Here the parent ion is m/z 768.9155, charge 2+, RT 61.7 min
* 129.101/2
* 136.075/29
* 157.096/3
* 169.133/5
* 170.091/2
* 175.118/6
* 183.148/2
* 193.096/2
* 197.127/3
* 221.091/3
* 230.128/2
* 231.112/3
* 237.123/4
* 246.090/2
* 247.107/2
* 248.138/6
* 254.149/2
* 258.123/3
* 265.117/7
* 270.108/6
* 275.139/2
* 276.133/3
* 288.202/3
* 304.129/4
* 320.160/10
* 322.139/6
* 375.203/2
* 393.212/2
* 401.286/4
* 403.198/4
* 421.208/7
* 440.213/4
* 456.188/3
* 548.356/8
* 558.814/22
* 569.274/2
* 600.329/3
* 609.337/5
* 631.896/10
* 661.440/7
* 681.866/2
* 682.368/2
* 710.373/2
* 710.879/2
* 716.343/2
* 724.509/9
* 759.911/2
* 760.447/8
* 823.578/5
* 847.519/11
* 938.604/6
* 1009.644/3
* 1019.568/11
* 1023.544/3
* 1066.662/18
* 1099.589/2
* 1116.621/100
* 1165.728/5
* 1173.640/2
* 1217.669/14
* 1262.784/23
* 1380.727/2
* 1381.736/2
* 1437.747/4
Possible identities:
#1 VGYTPD[Carbamidomethyl]WIFLLR - 0.90
PTMs: carbamidomethylation on D6; Backbone bonds with an ion: 11 of 11; Neutral mass: 1535.816 Da; Residues whose order the peaks leave open: none
Labelled peaks: [(129.10, "a2"), (136.08, "Imm-Y"), (157.10, "b2"), (175.12, "y1"), (193.10, "internal GY-CO"), (221.09, "internal GY"), (237.12, "internal YT-CO"), (247.11, "internal YT-H2O"), (265.12, "internal YT"), (270.11, "internal PD[Carbamidomethyl]"), (288.20, "y2"), (304.13, "internal GYT-H2O"), (320.16, "b3"), (322.14, "internal GYT"), (393.21, "a4"), (401.29, "y3"), (403.20, "b4-H2O"), (421.21, "b4"), (456.19, "internal PD[Carbamidomethyl]W"), (548.36, "y4"), (558.81, "y8^2"), (569.27, "internal PD[Carbamidomethyl]WI"), (600.33, "y9-H2O^2"), (609.34, "y9^2"), (661.44, "y5"), (681.87, "y10-H2O^2"), (682.37, "y10-H2O^2 M+1"), (710.37, "y11-H2O^2"), (710.88, "y11-H2O^2 M+1"), (716.34, "internal PD[Carbamidomethyl]WIF"), (759.91, "p-H2O^2"), (847.52, "y6"), (1019.57, "y7"), (1099.59, "y8-NH3"), (1116.62, "y8"), (1217.67, "y9"), (1380.73, "y10"), (1381.74, "y10 M+1"), (1437.75, "y11")]

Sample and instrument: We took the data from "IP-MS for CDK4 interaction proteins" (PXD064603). Source species: Homo sapiens. enzyme=trypsin. Setup: Orbitrap Fusion Lumos, HCD.